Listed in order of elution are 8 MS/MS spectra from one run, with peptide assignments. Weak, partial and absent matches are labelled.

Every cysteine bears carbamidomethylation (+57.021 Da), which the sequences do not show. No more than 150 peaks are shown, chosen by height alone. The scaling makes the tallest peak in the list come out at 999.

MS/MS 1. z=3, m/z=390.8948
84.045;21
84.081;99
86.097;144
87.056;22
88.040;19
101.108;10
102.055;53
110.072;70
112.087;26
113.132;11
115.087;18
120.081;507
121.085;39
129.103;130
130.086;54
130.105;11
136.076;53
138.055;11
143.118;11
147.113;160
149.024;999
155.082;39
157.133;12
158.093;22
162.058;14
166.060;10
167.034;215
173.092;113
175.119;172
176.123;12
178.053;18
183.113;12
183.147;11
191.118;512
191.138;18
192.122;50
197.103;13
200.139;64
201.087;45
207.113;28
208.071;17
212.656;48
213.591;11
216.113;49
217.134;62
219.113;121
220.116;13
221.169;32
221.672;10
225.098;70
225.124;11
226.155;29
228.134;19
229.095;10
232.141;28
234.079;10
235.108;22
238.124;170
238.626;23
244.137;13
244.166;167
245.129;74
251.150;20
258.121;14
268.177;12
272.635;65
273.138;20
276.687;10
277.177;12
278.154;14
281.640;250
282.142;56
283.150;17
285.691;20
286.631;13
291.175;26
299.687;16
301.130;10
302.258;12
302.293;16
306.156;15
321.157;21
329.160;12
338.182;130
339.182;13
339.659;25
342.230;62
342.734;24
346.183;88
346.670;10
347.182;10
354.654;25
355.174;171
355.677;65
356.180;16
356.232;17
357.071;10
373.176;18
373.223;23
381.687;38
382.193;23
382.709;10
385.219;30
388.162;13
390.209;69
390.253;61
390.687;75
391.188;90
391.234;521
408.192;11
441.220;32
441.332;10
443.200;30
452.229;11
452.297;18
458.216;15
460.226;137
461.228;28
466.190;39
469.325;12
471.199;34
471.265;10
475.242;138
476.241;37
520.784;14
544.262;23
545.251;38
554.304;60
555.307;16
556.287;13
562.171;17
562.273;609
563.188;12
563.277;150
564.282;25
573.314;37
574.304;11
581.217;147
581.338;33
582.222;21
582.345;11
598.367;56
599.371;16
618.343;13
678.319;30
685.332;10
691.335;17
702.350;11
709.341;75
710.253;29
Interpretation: KRAIELNNGR
Certainty: 90%
Theoretical neutral mass: 1169.6629 Da
Interpreted peaks: 175.119: y(1), 232.141: y(2), 346.183: y(3), 460.226: y(4), 573.314: y(5), 702.350: y(6), 469.325: b(4), 598.367: b(5), 299.687: b(5)^2, 356.232: b(6)^2, 158.093: y(1)-NH3, 329.160: y(3)-NH3, 443.200: y(4)-NH3, 556.287: y(5)-NH3, 685.332: y(6)-NH3, 268.177: b(2)-NH3, 452.297: b(4)-NH3, 581.338: b(5)-NH3, 291.175: b(5)-NH3^2, 101.108: a(1), 441.332: a(4), 385.219: p-NH3^3, 84.045: Imm-E-H2O, 84.081: Imm-K-NH3, 86.097: Imm-L/I, 87.056: Imm-N, 102.055: Imm-E, 112.087: Imm-R-NH3, 176.123: y(1) iso1, 461.228: y(4) iso1, 582.345: b(5)-NH3 iso1, 599.371: b(5) iso1

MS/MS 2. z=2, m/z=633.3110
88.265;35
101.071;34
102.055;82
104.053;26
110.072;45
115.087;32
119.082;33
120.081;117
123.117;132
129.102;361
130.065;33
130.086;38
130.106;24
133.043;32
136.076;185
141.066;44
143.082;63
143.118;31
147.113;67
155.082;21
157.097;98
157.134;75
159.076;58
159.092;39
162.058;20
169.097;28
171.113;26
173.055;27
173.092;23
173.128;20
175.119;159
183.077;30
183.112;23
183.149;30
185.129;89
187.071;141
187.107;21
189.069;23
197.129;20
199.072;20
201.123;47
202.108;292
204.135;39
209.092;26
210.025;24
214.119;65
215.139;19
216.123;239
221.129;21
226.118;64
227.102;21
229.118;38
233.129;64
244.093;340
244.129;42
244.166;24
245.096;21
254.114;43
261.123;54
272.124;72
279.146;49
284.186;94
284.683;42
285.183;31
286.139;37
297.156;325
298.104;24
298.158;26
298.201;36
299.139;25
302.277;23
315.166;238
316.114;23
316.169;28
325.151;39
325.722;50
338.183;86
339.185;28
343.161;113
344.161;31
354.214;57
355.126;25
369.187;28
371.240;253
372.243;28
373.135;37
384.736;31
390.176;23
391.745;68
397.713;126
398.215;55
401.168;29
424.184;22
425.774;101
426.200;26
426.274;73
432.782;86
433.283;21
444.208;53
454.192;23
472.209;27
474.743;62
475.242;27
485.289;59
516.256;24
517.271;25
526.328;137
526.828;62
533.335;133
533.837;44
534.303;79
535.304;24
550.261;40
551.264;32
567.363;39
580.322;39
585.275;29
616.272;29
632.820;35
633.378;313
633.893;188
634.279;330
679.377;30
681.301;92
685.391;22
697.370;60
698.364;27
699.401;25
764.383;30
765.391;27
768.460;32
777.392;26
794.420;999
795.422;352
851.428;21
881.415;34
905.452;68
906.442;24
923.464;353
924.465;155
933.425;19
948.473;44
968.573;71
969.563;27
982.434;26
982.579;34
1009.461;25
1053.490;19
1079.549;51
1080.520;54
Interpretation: ADGVEPYYPVR
Certainty: 99%
Theoretical neutral mass: 1264.6088 Da
Interpreted peaks: 175.119: y(1), 371.240: y(3), 534.303: y(4), 697.370: y(5), 794.420: y(6), 397.713: y(6)^2, 923.464: y(7), 1079.549: y(9), 187.071: b(2), 244.093: b(3), 343.161: b(4), 472.209: b(5), 354.214: y(3)-NH3, 777.392: y(6)-NH3, 905.452: y(7)-H2O, 906.442: y(7)-NH3, 325.151: b(4)-H2O, 454.192: b(5)-H2O, 159.076: a(2), 315.166: a(4), 444.208: a(5), 272.124: int. DGV, 286.139: int. GVE, 401.168: int. DGVE, 424.184: int. PYY, 102.055: Imm-E, 136.076: Imm-Y, 245.096: b(3) iso1, 316.169: a(4) iso1, 344.161: b(4) iso1, 372.243: y(3) iso1, 398.215: y(6)^2 iso1, 535.304: y(4) iso1, 795.422: y(6) iso1, 924.465: y(7) iso1

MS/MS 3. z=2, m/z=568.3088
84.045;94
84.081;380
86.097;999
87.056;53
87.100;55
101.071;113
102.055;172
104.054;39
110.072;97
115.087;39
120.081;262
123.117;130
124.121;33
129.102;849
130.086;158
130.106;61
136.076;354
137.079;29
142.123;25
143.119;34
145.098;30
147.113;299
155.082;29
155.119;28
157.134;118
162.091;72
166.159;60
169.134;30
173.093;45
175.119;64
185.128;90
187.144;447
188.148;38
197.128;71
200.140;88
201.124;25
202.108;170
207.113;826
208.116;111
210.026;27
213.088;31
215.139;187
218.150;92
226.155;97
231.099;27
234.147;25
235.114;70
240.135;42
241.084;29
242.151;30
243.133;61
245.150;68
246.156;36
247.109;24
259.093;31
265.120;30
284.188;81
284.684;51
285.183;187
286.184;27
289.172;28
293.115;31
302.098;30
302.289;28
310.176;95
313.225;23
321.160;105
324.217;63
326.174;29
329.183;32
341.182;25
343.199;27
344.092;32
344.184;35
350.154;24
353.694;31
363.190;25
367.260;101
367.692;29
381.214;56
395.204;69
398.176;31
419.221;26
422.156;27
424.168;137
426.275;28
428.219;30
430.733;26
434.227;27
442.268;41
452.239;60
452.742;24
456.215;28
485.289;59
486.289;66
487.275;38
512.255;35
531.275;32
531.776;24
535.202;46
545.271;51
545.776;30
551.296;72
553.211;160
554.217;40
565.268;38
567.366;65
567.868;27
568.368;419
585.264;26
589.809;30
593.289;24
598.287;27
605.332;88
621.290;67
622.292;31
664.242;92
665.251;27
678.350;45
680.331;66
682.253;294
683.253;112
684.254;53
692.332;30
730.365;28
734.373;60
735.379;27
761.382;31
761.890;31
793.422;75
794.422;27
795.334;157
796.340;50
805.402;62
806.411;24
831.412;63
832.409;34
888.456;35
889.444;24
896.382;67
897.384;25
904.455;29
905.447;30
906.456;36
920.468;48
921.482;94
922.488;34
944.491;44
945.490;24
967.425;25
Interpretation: TLQLEGVGYR
Certainty: 99%
Theoretical neutral mass: 1134.6033 Da
Interpreted peaks: 175.119: y(1), 395.204: y(3), 551.296: y(5), 680.331: y(6), 793.422: y(7), 921.482: y(8), 215.139: b(2), 343.199: b(3), 321.160: y(2)-NH3, 904.455: y(8)-NH3, 452.239: y(8)-H2O^2, 197.128: b(2)-H2O, 326.174: b(3)-NH3, 187.144: a(2), 84.045: Imm-E-H2O, 86.097: Imm-L/I, 101.071: Imm-Q, 102.055: Imm-E, 136.076: Imm-Y, 87.100: Imm-L/I iso1, 137.079: Imm-Y iso1, 188.148: a(2) iso1, 452.742: y(8)-H2O^2 iso1, 794.422: y(7) iso1, 922.488: y(8) iso1
Likely interfering peptide: SFPKDDAAKEPHLTAFMAYK (4+), giving 147.113: y(1), 310.176: y(2), 381.214: y(3), 512.255: y(4), 730.365: y(6), 831.412: y(7), 944.491: y(8)

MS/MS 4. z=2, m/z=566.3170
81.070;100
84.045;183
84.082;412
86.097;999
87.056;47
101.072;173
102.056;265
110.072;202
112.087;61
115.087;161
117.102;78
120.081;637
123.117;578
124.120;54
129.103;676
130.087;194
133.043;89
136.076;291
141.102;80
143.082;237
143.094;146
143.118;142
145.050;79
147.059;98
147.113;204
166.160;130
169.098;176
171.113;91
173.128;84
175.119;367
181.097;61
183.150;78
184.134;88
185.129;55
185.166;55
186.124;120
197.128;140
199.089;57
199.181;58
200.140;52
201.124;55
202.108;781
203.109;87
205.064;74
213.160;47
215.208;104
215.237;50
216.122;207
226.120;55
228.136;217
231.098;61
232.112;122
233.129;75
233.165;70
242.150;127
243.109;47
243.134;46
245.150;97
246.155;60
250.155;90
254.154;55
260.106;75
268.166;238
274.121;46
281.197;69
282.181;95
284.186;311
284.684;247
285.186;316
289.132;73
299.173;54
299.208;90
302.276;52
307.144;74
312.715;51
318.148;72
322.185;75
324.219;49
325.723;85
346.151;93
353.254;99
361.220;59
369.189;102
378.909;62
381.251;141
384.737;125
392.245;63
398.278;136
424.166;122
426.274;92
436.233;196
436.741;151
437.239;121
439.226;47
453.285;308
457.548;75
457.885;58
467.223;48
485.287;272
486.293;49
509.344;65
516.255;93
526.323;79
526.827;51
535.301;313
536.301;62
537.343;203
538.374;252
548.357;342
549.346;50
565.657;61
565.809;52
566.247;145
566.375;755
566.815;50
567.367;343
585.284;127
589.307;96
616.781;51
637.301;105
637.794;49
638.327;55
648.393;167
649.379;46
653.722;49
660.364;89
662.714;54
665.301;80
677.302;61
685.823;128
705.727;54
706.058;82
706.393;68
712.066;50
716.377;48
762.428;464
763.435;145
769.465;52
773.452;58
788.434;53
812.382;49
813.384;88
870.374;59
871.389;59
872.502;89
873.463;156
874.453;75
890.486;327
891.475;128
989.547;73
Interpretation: AAVQNLVNFR
Certainty: 99%
Theoretical neutral mass: 1130.6196 Da
Interpreted peaks: 175.119: y(1), 322.185: y(2), 436.233: y(3), 535.301: y(4), 648.393: y(5), 762.428: y(6), 890.486: y(7), 989.547: y(8), 143.082: b(2), 242.150: b(3), 873.463: y(7)-NH3, 467.223: b(5)-NH3, 115.087: a(2), 299.173: int. AVQ, 84.045: Imm-Q-NH3, 86.097: Imm-L/I, 87.056: Imm-N, 101.072: Imm-Q, 112.087: Imm-R-NH3, 120.081: Imm-F, 437.239: y(3) iso1, 536.301: y(4) iso1, 763.435: y(6) iso1

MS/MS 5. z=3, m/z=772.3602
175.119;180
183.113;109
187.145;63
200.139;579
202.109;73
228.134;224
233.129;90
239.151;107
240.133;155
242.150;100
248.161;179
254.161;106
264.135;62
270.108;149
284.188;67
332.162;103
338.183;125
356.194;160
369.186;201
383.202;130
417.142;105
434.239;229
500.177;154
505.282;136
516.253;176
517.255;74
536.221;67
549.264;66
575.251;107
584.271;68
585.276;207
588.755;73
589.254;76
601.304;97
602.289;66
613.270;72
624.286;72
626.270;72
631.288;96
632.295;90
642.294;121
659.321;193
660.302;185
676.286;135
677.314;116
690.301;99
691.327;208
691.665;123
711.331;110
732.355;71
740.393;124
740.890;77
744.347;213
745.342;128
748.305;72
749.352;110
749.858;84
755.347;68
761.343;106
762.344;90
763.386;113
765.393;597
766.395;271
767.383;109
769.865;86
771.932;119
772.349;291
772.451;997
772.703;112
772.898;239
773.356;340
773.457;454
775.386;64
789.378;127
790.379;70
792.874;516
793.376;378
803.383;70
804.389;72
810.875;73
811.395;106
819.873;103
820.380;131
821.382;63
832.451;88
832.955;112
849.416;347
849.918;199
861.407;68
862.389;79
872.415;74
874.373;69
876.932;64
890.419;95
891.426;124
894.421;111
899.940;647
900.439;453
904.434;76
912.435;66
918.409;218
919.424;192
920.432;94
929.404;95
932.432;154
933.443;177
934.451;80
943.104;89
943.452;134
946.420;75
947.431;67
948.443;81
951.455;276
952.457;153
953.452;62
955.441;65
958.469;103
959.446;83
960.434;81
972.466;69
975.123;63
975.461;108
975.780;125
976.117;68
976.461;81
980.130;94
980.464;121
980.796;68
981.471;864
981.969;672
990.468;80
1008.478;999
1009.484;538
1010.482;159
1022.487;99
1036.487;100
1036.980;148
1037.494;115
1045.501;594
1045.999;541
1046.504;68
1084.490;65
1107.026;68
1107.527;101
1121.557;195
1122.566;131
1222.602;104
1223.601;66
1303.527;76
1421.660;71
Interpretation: QKEGSFPGDM[Oxidation]TLGGEPYAWTK
Certainty: 99%
Theoretical neutral mass: 2314.0576 Da
Interpreted peaks: 248.161: y(2), 434.239: y(3), 505.282: y(4), 765.393: y(6), 383.202: y(6)^2, 894.421: y(7), 951.455: y(8), 1008.478: y(9), 1121.557: y(10), 1222.602: y(11), 819.873: y(15)^2, 677.314: b(6), 946.420: b(9), 1421.660: b(14), 711.331: b(14)^2, 933.443: y(8)-H2O, 990.468: y(9)-H2O, 810.875: y(15)-H2O^2, 239.151: b(2)-H2O, 240.133: b(2)-NH3, 659.321: b(6)-H2O, 660.302: b(6)-NH3, 929.404: b(9)-NH3, 588.755: b(11)-H2O^2, 589.254: b(11)-NH3^2, 932.432: b(18)-H2O^2, 228.134: int. LGG, 270.108: int. PGD, 332.162: int. SFP, 417.142: int. PGDM[Oxidation], 766.395: y(6) iso1, 820.380: y(15)^2 iso1, 934.451: y(8)-H2O iso1, 947.431: b(9) iso1, 952.457: y(8) iso1, 953.452: y(8) iso2, 1009.484: y(9) iso1, 1010.482: y(9) iso2, 1122.566: y(10) iso1, 1223.601: y(11) iso1

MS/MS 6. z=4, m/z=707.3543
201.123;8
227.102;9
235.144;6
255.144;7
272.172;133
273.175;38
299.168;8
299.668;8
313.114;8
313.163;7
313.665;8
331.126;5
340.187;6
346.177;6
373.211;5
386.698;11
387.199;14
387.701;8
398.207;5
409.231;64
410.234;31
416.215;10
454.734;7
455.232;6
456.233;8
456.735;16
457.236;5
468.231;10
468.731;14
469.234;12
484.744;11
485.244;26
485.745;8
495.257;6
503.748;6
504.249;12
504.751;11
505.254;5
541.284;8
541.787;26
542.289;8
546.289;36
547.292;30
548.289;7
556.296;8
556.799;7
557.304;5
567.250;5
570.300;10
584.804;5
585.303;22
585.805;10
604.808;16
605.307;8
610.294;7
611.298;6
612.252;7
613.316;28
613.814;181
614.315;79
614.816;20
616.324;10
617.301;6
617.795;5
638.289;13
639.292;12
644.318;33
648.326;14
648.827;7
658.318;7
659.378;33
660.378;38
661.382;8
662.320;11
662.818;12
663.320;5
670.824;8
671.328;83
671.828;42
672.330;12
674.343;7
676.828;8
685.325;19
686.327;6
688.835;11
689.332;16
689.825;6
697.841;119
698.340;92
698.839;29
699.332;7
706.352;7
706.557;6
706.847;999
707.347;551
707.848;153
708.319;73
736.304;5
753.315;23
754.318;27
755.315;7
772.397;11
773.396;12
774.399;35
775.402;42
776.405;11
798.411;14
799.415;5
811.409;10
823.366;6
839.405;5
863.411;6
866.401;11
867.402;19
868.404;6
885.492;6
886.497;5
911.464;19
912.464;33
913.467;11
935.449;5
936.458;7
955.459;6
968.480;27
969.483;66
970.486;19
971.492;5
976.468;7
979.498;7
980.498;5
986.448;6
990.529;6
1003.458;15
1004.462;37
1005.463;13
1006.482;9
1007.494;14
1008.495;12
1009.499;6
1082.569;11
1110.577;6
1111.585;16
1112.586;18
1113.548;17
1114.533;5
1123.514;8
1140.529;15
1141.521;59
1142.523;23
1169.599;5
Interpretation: VTYVLDKNGVVTSM[Oxidation]YDNLLDGAAHSK
Certainty: 60%
Interpreted peaks: 570.300: y(6), 685.325: y(7), 798.411: y(8), 201.123: b(2), 990.529: b(9), 346.177: b(3)-H2O, 1006.482: b(18)-NH3^2, 686.327: y(7) iso1, 799.415: y(8) iso1

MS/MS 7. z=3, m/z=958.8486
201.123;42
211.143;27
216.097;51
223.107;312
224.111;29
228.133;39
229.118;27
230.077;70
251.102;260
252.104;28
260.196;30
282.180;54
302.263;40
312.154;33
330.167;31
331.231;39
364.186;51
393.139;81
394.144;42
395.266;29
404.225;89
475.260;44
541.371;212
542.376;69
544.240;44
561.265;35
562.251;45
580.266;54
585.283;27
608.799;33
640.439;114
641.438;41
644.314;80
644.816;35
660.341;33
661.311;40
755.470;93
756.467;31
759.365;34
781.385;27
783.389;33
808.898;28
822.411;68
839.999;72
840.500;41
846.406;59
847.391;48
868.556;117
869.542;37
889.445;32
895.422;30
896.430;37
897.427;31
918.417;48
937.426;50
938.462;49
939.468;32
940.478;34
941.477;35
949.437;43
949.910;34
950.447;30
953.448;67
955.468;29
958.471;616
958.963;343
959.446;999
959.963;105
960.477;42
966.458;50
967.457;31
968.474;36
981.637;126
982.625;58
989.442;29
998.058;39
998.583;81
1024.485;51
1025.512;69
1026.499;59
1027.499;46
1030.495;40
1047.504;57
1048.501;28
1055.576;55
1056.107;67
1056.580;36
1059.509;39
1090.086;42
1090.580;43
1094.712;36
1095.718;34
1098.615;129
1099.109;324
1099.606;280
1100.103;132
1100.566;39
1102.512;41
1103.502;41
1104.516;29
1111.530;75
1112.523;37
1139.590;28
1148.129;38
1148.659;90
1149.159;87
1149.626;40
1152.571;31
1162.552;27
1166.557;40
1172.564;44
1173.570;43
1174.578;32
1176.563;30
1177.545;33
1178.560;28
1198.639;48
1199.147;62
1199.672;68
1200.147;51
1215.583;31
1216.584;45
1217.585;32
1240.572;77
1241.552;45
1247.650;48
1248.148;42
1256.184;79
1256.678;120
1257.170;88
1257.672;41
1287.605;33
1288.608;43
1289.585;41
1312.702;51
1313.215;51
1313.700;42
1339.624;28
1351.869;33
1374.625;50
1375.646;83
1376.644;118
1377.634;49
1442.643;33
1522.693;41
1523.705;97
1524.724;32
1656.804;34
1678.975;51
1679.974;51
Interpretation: SYLNTVSDTTNPTEKEIIIDVPLALK
Certainty: 99%
Theoretical neutral mass: 2873.5274 Da
Interpreted peaks: 260.196: y(2), 331.231: y(3), 541.371: y(5), 640.439: y(6), 755.470: y(7), 868.556: y(8), 981.637: y(9), 1094.712: y(10), 1351.869: y(12), 1678.975: y(15), 839.999: y(15)^2, 998.058: y(18)^2, 1055.576: y(19)^2, 1099.109: y(20)^2, 1148.659: y(21)^2, 1256.184: y(23)^2, 1312.702: y(24)^2, 251.102: b(2), 364.186: b(3), 1523.705: b(14), 1090.086: y(20)-H2O^2, 1247.650: y(23)-NH3^2, 561.265: b(5)-H2O, 562.251: b(5)-NH3, 660.341: b(6)-H2O, 661.311: b(6)-NH3, 1376.644: b(13)-H2O, 938.462: b(17)-H2O^2, 223.107: a(2), 201.123: int. TV, 211.143: int. PL, 216.097: int. NT, 228.133: int. LN, 229.118: int. ID, 282.180: int. PLA, 312.154: int. DVP, 395.266: int. PLAL, 224.111: a(2) iso1, 252.104: b(2) iso1, 542.376: y(5) iso1, 641.438: y(6) iso1, 756.467: y(7) iso1, 840.500: y(15)^2 iso1, 1090.580: y(20)-H2O^2 iso1, 1095.718: y(10) iso1, 1099.606: y(20)^2 iso1, 1100.103: y(20)^2 iso2, 1149.159: y(21)^2 iso1, 1248.148: y(23)-NH3^2 iso1, 1256.678: y(23)^2 iso1, 1257.170: y(23)^2 iso2, 1257.672: y(23)^2 iso3, 1313.215: y(24)^2 iso1, 1679.974: y(15) iso1

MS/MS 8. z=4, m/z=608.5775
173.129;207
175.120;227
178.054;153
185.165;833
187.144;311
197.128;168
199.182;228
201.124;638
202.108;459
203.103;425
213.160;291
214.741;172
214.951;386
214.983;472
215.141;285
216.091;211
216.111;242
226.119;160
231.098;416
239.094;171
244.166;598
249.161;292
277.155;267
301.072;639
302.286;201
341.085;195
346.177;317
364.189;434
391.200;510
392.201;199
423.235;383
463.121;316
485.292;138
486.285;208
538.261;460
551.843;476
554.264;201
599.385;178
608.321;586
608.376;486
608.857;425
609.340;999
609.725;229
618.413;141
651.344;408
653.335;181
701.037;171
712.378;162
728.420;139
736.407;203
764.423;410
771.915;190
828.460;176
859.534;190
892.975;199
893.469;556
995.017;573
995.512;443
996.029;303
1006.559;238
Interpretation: VLTEGFELAKEHALELLDTFR
Certainty: 99%
Theoretical neutral mass: 2430.2795 Da
Interpreted peaks: 175.120: y(1), 423.235: y(3), 538.261: y(4), 651.344: y(5), 764.423: y(6), 893.469: y(7), 1006.559: y(8), 736.407: y(12)^2, 771.915: y(13)^2, 828.460: y(14)^2, 892.975: y(15)^2, 995.017: y(17)^2, 213.160: b(2), 185.165: a(2), 995.512: y(17)^2 iso1

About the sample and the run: Origin (species): Ectocarpus siliculosus. Proteolysis was carried out with trypsin. Data were collected with HCD fragmentation on Q Exactive HF-X.